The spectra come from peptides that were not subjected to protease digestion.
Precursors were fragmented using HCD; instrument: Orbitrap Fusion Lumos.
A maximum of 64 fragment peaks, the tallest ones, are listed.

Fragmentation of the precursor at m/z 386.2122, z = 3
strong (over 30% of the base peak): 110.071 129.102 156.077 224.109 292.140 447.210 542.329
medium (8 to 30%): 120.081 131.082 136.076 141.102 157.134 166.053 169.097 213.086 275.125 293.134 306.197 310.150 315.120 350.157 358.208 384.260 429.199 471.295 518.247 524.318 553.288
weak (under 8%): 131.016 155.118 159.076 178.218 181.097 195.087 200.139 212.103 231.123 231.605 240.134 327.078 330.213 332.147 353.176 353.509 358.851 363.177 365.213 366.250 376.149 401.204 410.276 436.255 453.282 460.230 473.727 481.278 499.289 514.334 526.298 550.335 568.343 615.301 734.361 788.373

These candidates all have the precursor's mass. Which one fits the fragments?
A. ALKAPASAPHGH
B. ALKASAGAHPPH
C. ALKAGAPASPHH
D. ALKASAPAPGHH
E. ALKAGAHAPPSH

Choose D, ALKASAPAPGHH.

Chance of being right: 0.99
Interpreted peaks:
- H immonium, 110.071
- AS-CO internal, 131.082
- AP-CO internal, 141.102
- y1, 156.077
- a2, 157.134
- AS internal, 159.076
- AP internal, 169.097
- GH internal, 195.087
- KA internal, 200.139
- y4^2, 224.109
- APA internal, 240.134
- y2-H2O, 275.125
- PGH internal, 292.140
- y2, 293.134
- y3-H2O, 332.147
- y3, 350.157
- KASA internal, 358.208
- APGH internal, 363.177
- b4-H2O, 366.250
- b4, 384.260
- y4-H2O, 429.199
- y4, 447.210
- b5-H2O, 453.282
- PAPGH internal, 460.230
- b5, 471.295
- a6, 514.334
- y5, 518.247
- b6-H2O, 524.318
- b6, 542.329
- y6, 615.301